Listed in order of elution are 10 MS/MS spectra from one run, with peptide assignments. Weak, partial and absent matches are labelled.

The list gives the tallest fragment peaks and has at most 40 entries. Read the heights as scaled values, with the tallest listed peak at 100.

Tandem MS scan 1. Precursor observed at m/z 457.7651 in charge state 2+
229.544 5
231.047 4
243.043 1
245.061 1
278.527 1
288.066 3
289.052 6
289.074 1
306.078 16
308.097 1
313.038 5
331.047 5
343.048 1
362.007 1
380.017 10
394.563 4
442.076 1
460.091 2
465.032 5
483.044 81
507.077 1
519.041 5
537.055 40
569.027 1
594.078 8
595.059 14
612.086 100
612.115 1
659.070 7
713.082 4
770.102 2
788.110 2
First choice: none found
Neutral mass: 913.516 Da

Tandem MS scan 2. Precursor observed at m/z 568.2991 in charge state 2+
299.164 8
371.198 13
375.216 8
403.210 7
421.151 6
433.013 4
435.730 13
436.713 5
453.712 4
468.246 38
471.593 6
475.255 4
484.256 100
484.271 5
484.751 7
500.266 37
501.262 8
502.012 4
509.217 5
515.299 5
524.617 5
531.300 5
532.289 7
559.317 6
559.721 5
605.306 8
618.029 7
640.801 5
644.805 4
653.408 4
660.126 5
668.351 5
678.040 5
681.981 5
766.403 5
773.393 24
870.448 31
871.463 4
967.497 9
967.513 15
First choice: PAPPPAHPPPSA
Certainty: 98%
Other candidates: n/a
Chemical formula: C53H78N14O14 | Error: +1.3 ppm | Source protein: Coiled-coil-helix-coiled-coil-helix domain containing 10 (Chchd10, Q7TNL9) | Neutral mass: 1134.584 Da | Residues the ladder does not order: P1-A2, P5-A6, P9-A12
What each peak is: 371.198 -> y4, 468.246 -> y5 +P, 605.306 -> y6 +H, 773.393 -> y8 +PA, 870.448 -> y9 +P, 435.730 -> y9^2, 967.497 -> y10 +P, 484.256 -> y10^2, 531.300 -> b6, 668.351 -> b7 +H, 475.255 -> y10-H2O^2, 403.210 -> internal PPAH, 500.266 -> internal PPPAH

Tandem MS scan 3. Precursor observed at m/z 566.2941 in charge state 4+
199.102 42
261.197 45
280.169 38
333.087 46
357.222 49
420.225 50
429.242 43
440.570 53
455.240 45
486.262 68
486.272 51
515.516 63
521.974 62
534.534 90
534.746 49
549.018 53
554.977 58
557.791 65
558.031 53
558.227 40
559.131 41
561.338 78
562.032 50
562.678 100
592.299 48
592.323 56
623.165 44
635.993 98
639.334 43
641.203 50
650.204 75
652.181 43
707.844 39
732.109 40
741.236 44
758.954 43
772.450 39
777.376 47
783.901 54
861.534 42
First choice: no confident match
Neutral mass: 2261.147 Da

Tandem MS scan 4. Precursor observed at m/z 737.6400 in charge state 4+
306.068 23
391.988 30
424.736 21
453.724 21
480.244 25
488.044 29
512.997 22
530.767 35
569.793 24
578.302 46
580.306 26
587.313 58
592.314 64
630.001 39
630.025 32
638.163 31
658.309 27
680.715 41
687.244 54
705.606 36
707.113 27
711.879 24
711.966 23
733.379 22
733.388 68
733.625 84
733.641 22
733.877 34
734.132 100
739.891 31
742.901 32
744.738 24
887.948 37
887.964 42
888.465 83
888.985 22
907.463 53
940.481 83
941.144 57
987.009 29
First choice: not identified
Neutral mass: 2946.531 Da

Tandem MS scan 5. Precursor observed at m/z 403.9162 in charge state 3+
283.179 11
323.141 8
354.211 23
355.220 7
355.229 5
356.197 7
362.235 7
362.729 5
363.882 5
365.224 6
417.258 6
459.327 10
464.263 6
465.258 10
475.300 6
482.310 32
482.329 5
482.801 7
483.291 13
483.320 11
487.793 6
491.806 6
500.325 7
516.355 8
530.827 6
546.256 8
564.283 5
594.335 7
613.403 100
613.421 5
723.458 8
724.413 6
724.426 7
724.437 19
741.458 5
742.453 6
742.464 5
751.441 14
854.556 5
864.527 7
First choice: no reliable match
Neutral mass: 1208.727 Da

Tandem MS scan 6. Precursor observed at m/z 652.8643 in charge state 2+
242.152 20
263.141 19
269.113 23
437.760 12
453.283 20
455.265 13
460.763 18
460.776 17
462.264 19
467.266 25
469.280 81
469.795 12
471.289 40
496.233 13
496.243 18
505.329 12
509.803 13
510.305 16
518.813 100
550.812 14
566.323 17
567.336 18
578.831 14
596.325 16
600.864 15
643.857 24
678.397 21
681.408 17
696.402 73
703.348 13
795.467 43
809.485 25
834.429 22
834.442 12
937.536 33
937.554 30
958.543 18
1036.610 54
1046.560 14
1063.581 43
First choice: IQKTPQIQVYS
Certainty: 90%
Other candidates: n/a
Chemical formula: C59H97N15O18 | Error: +0.3 ppm | Neutral mass: 1303.714 Da | Residues the ladder does not order: K3-T4, P5-Q6, Y10-S11
What each peak is: 269.113 -> y2 +YS, 496.243 -> y4 +QV, 834.442 -> y7 +PQI, 1063.581 -> y9 +KT, 596.325 -> y10^2 +Q, 242.152 -> b2 +IQ, 471.289 -> b4 +KT, 696.402 -> b6 +PQ, 809.485 -> b7 +I, 937.554 -> b8 +Q, 469.280 -> b8^2, 1036.610 -> b9 +V, 518.813 -> b9^2, 1046.560 -> y9-NH3, 453.283 -> b4-H2O, 678.397 -> b6-H2O, 460.763 -> b8-NH3^2, 509.803 -> b9-H2O^2, 510.305 -> b9-NH3^2, 643.857 -> precursor-H2O^2, 263.141 -> internal VY, 455.265 -> internal QKTP, 467.266 -> internal PQIQ

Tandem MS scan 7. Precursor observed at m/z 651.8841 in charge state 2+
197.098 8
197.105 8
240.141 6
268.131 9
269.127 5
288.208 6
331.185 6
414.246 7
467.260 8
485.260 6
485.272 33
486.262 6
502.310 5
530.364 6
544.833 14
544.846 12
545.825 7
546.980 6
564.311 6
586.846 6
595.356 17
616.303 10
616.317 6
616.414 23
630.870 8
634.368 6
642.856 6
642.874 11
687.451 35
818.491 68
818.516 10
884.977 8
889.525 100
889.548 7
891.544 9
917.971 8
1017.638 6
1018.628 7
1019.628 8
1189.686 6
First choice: GDIKAMLGLTKR
Certainty: 90%
Other candidates: n/a
Chemical formula: C56H103N17O16S | Error: +3.6 ppm | Source protein: Partner and localizer of BRCA2 (Palb2, Q3U0P1) | Neutral mass: 1301.754 Da | Residues the ladder does not order: G1-I3, L7-R12
What each peak is: 687.451 -> y6, 818.491 -> y7 +M, 889.525 -> y8 +A, 1017.638 -> y9 +K, 485.272 -> b5, 616.317 -> b6 +M, 268.131 -> b3-H2O, 467.260 -> b5-H2O, 642.874 -> precursor-H2O^2

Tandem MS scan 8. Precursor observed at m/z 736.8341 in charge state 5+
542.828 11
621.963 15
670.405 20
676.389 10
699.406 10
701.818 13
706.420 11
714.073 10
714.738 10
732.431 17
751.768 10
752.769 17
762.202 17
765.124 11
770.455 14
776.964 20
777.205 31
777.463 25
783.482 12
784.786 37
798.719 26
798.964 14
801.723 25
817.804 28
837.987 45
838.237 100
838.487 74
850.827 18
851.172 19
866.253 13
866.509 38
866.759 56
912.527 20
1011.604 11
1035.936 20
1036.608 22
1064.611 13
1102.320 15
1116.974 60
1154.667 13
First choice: no confident match
Neutral mass: 3679.134 Da

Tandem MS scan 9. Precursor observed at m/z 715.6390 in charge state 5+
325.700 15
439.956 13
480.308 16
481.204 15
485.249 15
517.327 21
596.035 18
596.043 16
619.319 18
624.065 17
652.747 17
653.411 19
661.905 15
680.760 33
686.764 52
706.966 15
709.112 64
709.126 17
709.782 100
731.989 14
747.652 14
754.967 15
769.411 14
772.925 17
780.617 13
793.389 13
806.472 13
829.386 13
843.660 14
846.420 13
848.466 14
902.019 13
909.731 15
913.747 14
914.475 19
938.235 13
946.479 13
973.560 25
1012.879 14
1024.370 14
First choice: unknown
Neutral mass: 3573.159 Da

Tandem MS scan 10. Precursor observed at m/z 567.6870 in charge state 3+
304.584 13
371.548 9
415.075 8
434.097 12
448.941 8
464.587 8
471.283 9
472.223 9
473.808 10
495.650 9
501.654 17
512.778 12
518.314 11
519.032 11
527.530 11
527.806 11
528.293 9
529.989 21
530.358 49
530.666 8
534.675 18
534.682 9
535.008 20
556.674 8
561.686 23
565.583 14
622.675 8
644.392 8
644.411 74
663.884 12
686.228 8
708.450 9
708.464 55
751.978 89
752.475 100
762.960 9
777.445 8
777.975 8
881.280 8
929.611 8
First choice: (+42.01)-GVSKLDILYRRLLL
Certainty: 90%
Other candidates: n/a
Chemical formula: C79H137N21O20 | Error: +2.5 ppm | Source protein: Protein ABHD18 (Abhd18, Q8C1A9) | Neutral mass: 1700.039 Da | Residues the ladder does not order: L5-D6, L8-L14
What each peak is: 473.808 -> y7^2, 530.358 -> y8^2 +I, 644.411 -> y10^2 +LD, 708.464 -> y11^2 +K, 751.978 -> y12^2 +S, 501.654 -> y12^3, 534.675 -> y13^3 +V, 929.611 -> y7-NH3, 663.884 -> b11-NH3^2, 561.686 -> precursor-H2O^3, 535.008 -> y13^3+i, 752.475 -> y12^2+i

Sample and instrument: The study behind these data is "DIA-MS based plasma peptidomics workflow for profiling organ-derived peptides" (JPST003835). Organism(s): Mus musculus. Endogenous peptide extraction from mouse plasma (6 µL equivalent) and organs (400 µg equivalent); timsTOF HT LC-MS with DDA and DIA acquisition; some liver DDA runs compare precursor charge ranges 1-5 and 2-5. Experimental condition: material: liver; extract: endogenous peptide extract. Note that the peptides were measured with no protease digestion. Mass spectrometer: timsTOF HT.